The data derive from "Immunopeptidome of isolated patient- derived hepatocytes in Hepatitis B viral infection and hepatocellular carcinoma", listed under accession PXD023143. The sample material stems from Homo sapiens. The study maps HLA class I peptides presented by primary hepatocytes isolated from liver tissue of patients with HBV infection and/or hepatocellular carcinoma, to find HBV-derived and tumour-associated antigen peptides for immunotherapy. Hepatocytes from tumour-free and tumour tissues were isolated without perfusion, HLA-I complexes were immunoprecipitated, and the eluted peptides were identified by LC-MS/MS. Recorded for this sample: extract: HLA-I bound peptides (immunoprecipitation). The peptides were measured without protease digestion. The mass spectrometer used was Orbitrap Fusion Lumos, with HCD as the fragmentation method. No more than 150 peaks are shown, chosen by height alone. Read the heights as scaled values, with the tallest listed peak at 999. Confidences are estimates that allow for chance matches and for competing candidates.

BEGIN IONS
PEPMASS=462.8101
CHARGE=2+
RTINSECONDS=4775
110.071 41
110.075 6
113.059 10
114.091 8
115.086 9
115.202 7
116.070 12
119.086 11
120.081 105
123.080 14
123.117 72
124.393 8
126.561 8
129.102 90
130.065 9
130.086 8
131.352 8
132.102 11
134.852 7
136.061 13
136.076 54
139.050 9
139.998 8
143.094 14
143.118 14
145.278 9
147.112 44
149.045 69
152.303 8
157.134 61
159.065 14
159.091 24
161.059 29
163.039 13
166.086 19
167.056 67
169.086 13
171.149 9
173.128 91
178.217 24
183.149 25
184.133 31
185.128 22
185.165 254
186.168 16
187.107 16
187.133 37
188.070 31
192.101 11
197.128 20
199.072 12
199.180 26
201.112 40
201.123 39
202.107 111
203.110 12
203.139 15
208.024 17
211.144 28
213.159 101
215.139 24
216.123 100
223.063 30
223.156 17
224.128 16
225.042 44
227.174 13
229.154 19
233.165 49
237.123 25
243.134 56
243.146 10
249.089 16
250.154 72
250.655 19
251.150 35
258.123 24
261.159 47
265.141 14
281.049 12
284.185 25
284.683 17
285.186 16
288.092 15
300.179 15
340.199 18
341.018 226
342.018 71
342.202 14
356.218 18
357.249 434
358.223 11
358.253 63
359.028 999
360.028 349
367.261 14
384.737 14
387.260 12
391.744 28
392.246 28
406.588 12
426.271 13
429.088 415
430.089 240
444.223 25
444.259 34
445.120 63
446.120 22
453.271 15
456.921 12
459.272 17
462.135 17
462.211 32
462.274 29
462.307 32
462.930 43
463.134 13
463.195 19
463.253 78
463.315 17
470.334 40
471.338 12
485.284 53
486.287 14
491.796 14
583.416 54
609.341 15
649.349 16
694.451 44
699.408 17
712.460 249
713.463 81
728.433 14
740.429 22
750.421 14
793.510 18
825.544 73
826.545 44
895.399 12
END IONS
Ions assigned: 129.102: y1-H2O | 130.086: y1-NH3 | 147.112: y1 | 185.165: a2 | 186.168: a2 isotope | 213.159: b2 | 342.202: b3 | 356.218: LEL internal | 357.249: y3 | 358.253: y3 isotope | 453.271: ELIP internal | 470.334: y4 | 471.338: y4 isotope | 583.416: y5 | 694.451: y6-H2O | 712.460: y6 | 713.463: y6 isotope | 825.544: y7 | 826.545: y7 isotope
Candidate: VLELIPLK, likely, 80% / VLELLKPL, long shot, 5%
Precursor neutral mass: 923.606 Da